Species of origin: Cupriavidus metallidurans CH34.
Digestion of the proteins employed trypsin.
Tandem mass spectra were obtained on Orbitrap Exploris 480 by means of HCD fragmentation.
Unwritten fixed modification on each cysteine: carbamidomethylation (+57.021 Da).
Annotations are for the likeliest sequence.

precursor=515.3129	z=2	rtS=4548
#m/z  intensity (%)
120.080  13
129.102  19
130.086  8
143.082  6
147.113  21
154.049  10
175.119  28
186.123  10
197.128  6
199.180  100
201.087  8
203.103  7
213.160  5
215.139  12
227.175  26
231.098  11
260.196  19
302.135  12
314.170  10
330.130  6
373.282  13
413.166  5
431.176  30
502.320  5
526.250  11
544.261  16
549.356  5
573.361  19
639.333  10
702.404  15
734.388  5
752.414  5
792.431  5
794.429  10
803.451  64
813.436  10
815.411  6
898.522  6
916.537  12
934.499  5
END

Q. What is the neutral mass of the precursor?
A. (m/z − 1.00728) × 2 = 1028.611 Da.

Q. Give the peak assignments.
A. [(147.113, "y1+"), (260.196, "y2+"), (373.282, "y3+"), (502.320, "y4+"), (573.361, "y5+"), (702.404, "y6+"), (803.451, "y7+"), (916.537, "y8+"), (227.175, "b2+"), (129.102, "y1-H2O+"), (130.086, "y1-NH3+"), (898.522, "y8-H2O+"), (639.333, "b6-H2O+"), (752.414, "b7-H2O+"), (199.180, "a2+"), (197.128, "int LT-H2O"), (201.087, "int EA"), (203.103, "int TE-CO"), (215.139, "int LT"), (231.098, "int TE"), (302.135, "int TEA"), (314.170, "int AEI"), (330.130, "int EAE"), (431.176, "int TEAE")]

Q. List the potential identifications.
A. LLTEAEILK
Match confidence: near certain, 99%